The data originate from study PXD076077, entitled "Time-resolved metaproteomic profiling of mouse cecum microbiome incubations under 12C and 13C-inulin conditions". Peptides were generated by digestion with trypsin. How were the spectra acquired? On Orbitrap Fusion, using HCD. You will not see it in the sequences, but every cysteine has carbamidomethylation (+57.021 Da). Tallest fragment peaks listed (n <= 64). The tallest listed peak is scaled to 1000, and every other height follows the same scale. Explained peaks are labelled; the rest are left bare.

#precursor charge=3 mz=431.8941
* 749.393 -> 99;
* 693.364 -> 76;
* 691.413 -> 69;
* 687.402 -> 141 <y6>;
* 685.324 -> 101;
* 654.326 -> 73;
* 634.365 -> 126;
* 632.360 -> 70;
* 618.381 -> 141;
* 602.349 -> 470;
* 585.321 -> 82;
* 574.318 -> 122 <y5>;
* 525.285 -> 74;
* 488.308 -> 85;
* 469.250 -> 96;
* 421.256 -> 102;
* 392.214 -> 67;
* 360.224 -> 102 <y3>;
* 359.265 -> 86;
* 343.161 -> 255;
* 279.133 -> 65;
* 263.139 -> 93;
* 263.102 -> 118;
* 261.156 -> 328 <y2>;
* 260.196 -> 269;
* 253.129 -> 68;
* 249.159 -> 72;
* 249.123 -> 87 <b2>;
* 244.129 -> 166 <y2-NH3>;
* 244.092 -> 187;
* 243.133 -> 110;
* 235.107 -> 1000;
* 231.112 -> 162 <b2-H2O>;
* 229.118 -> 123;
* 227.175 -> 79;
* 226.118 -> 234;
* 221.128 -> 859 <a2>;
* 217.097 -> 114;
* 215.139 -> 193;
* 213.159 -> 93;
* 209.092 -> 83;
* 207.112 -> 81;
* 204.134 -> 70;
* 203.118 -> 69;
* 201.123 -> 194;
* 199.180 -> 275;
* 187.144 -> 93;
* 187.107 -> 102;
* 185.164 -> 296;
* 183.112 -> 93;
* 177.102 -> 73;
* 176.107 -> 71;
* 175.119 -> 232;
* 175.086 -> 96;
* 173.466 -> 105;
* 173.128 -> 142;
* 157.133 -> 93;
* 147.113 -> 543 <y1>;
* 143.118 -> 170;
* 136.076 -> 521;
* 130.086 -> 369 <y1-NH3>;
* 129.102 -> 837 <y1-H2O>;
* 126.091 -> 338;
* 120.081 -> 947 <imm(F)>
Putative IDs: {"TFDDKLDVVNK": "99%"}
PTMs: none
Theoretical neutral mass: 1292.6612 Da
Matched intensity: 37%
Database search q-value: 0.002
Observed mass: 1292.660 Da